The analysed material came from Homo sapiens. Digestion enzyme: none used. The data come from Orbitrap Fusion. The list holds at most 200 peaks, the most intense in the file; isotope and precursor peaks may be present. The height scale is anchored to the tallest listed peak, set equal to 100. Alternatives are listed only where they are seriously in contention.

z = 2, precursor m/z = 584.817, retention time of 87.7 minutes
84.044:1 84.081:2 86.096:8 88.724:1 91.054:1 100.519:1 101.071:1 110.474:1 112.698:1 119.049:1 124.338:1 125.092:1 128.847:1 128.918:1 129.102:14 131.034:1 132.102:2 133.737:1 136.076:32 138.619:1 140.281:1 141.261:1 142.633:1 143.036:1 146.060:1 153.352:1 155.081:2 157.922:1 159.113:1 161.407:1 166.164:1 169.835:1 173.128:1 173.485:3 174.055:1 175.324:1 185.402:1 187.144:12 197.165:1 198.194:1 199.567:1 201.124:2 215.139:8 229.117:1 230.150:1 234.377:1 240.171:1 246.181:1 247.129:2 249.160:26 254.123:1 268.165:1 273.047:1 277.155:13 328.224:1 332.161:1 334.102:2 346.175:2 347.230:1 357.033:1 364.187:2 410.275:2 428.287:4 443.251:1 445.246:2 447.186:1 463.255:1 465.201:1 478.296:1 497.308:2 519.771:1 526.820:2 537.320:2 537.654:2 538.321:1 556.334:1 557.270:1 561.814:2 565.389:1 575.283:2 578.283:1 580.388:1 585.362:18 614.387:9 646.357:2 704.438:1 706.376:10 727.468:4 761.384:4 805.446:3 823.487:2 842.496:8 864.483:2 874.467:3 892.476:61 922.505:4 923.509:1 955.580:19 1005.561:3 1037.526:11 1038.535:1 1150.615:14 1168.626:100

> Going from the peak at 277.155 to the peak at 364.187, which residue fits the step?
Observed difference: 87.032. Matching residue: serine (S). Residue mass: 87.032.

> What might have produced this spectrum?
#1 YLSVKDISML [0.99]

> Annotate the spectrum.
132.10 y1 +L; 578.28 y5; 805.45 y7 +VK; 892.48 y8 +S; 1005.56 y9 +L; 277.16 b2 +YL; 364.19 b3 +S; 463.26 b4 +V; 706.38 b6 +KD; 1037.53 b9 +ISM; 332.16 y3-18; 874.47 y8-18; 346.18 b3-18; 445.25 b4-18; 249.16 a2; 1168.63 prec; 173.13 int(LS-28); 201.12 int(LS); 229.12 int(DI); 428.29 int(LSVK); 447.19 int(DISM); 84.08 imm(K-17); 86.10 imm(L/I); 136.08 imm(Y); 1038.54 b9 isotope
Probably mixed in: TLIDLPGITKV/2 at m/z 585.36, with 215.14 b2; 246.18 y2; 328.22 b3; 347.23 y3; 443.25 b4; 556.33 b5; 614.39 y6; 727.47 y7; 823.49 b8; 842.50 y8; 955.58 y9